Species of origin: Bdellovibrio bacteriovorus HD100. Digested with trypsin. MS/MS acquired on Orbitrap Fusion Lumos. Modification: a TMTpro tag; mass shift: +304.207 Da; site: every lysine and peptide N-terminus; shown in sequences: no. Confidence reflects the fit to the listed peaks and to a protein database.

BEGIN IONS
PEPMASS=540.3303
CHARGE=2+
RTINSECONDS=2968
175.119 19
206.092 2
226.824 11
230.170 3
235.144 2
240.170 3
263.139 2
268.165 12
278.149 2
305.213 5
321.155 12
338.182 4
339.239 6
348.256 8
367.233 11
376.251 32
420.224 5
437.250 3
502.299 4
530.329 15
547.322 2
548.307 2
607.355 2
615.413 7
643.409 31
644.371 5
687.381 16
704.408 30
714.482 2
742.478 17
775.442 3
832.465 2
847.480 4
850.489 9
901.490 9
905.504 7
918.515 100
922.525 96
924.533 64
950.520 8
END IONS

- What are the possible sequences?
  APGIVYR
Confidence: 99%
Competing matches: nothing close

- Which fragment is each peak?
  y1 at 175.12, int(PGI) at 268.17, intact tag at 305.21, y2-NH3 at 321.16, y2 at 338.18, a1 at 348.26, int(PGIV) at 367.23, b1 at 376.25, y3-NH3 at 420.22, y3 at 437.25, b3 at 530.33, y5 at 607.36, a4 at 615.41, b4 at 643.41, y6-NH3 at 687.38, y6 at 704.41, a5 at 714.48, b5 at 742.48

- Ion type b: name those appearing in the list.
  b1, b3, b4 and b5.

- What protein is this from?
  ATP synthase subunit alpha (atpA, Q6MGM5), residues 135 to 141.